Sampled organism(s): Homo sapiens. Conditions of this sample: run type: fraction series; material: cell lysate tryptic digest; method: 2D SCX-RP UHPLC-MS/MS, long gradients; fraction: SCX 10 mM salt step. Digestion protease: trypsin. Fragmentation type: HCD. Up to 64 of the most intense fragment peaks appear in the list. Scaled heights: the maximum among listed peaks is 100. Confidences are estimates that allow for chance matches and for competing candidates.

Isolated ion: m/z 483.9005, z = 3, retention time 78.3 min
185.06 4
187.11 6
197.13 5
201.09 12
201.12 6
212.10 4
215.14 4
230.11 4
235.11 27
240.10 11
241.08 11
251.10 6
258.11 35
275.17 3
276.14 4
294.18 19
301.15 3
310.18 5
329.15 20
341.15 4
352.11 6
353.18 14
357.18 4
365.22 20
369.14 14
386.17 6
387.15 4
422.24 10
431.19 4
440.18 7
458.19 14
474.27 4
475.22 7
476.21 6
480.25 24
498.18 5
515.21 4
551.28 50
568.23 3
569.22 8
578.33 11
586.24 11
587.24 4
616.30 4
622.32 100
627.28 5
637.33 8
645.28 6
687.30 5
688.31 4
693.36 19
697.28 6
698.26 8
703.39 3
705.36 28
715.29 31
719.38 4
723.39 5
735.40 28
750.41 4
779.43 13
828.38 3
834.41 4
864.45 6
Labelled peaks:
y2 +FK 294.18
y3 +A 365.22
y4 +D 480.25
y5 +A 551.28
y6 +A 622.32
y7 +L 735.40
y8 +E 864.45
b2 +AQ(+0.98) 201.09
b3 +Q 329.15
b4 +E 458.19
b5 +Q 586.24
b6 +E 715.29
b7 +L 828.38
y11-18^2+ 616.30
b4-18 440.18
b5-18 568.23
b5-17 569.22
b6-18 697.28
b6-17 698.26
a3 301.15
internal Q(+0.98)Q-28 230.11
internal Q(+0.98)Q 258.11
internal Q(+0.98)QE-18 369.14
internal QEQ 386.17
internal Q(+0.98)QE 387.15
internal Q(+0.98)QEQ 515.21
Peptide call: AQ(+0.98)QEQELAADAFK 0.95
Mods: deamidation on Q2
Elemental formula: C62H96N16O24
Precursor error: +0.9 ppm
Intensity explained: 61%
Bond coverage: 10 of 12
Protein: Glucosidase 2 subunit beta (PRKCSH, P14314)
Location: 207-219
Observed mass: 1448.680 Da